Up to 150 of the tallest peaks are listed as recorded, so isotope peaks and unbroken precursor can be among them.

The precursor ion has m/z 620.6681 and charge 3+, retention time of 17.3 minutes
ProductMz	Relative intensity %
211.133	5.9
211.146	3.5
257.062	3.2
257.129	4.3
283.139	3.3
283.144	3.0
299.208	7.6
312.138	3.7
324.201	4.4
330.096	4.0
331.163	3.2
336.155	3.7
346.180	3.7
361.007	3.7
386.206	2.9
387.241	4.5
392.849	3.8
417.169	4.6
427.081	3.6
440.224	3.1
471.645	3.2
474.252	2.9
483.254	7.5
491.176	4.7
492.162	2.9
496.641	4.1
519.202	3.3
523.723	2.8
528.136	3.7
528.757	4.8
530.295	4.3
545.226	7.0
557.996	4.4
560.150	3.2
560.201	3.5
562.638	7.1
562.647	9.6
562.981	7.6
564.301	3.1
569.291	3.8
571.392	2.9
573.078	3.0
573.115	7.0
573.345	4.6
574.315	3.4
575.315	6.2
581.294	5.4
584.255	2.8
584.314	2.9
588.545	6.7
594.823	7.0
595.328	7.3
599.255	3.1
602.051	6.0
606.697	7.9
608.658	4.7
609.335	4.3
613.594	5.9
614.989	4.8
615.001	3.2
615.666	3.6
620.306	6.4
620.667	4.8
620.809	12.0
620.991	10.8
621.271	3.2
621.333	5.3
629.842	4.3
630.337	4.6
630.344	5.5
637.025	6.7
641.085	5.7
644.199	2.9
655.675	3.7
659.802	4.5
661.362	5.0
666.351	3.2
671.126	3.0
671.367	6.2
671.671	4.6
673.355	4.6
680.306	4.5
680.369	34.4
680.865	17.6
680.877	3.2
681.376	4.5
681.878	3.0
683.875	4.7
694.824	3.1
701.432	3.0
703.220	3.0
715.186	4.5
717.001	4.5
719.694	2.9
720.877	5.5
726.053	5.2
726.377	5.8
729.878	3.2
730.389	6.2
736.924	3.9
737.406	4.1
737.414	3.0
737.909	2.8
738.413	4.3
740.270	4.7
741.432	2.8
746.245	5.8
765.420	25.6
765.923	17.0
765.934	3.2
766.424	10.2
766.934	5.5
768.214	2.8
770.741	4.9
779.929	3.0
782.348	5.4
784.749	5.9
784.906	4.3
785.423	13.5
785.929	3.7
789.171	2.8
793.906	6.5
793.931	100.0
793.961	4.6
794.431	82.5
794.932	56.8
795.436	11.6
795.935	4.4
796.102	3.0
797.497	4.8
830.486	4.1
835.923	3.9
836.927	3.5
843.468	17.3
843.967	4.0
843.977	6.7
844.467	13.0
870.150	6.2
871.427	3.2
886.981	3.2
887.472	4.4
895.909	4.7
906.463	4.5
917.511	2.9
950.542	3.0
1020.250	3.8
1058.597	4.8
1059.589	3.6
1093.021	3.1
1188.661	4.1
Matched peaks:
573.345 → y5
830.486 → y7 +EK
1058.597 → y9 +DI
629.842 → y11^2 +AE
680.369 → y12^2 +T
765.420 → y14^2 +GL
793.931 → y15^2 +G
843.468 → y16^2 +V
562.647 → y16^3
886.981 → y17^2 +S
331.163 → b4
673.355 → b8
671.367 → y12-H2O^2
785.423 → y15-NH3^2
483.254 → b6-H2O
614.989 → parent-NH3^3
620.667 → parent^3
562.981 → y16^3 M+1
630.344 → y11^2 M+1
680.865 → y12^2 M+1
765.923 → y14^2 M+1
766.424 → y14^2 M+2
785.929 → y15-NH3^2 M+1
794.431 → y15^2 M+1
794.932 → y15^2 M+2
795.436 → y15^2 M+3
843.967 → y16^2 M+1
843.977 → y16^2 M+1
Suggested sequence: SSVGGLTAEDIEKARQAK (high)
Formula: C77H134N24O29; Theoretical neutral mass: 1858.9749 Da; Mass error: +4.1 ppm; Share of listed intensity explained: 47%; Protein match: Atypical kinase COQ8A, mitochondrial (Coq8a, Q60936); Location: 165-182; Taxon: Mus musculus; Order not shown by the fragments: G5-L6, D10-I11, E12-K13, A14-K18

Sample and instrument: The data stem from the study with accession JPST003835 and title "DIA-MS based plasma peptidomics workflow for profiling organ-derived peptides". Species sampled: Mus musculus. Experimental condition: material: liver; extract: endogenous peptide extract. Data were acquired on peptides that had not been treated with a protease. The instrument in this experiment was timsTOF HT.